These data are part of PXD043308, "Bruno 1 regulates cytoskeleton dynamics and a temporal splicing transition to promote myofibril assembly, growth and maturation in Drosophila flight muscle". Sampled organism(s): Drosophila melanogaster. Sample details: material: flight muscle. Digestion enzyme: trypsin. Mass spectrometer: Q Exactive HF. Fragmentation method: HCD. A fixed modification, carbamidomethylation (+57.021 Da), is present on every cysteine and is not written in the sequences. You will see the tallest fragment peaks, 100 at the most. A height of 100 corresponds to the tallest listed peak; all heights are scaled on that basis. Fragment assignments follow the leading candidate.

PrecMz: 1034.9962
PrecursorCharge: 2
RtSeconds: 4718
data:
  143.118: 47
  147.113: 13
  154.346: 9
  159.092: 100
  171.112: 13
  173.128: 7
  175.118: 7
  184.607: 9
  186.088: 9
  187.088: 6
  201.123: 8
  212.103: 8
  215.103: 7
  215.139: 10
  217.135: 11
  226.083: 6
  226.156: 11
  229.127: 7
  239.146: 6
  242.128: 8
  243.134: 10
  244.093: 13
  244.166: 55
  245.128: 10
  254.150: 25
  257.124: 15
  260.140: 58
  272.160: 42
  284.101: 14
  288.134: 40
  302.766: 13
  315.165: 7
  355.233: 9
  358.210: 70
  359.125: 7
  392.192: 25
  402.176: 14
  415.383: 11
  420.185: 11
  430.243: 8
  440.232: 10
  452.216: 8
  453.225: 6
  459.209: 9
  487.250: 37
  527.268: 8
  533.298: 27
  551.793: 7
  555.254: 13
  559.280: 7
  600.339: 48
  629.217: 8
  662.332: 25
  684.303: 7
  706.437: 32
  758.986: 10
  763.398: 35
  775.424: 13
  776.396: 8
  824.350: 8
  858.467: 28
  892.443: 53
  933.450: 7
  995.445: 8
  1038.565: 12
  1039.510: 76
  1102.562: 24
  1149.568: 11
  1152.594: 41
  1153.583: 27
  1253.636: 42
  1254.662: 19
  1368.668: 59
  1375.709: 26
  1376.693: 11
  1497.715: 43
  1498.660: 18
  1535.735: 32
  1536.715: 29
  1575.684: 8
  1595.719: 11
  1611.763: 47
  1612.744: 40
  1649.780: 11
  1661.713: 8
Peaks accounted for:
y1	147.11
y2	244.17
y3	358.21
y4	487.25
y5	600.34
y6	763.40
y7	892.44
y8	1039.51
y9	1152.59
y10	1253.64
y11	1368.67
y12	1497.72
y13	1611.76
b2	171.11
b3	272.16
y2-H2O	226.16
b3-H2O	254.15
b4-H2O	440.23
b5-NH3	555.25
b6-NH3	684.30
a2	143.12
internal-NP	212.10
internal-IT	215.14
internal-NE-H2O	226.08
internal-LE	243.13
internal-NE	244.09
internal-TW-CO	260.14
internal-TW	288.13
internal-TWN	402.18
internal-EDTL	459.21
immonium W	159.09
Proposed sequence: GITWNEDTLFEYLENPK [firm, 99%]
Chemical formula: C95H137N21O31; Monoisotopic mass: 2067.9789 Da; Error: -0.5 ppm; Explained intensity: 59%; Bonds covered: 15 of 16; Order not shown by the fragments: G1-I2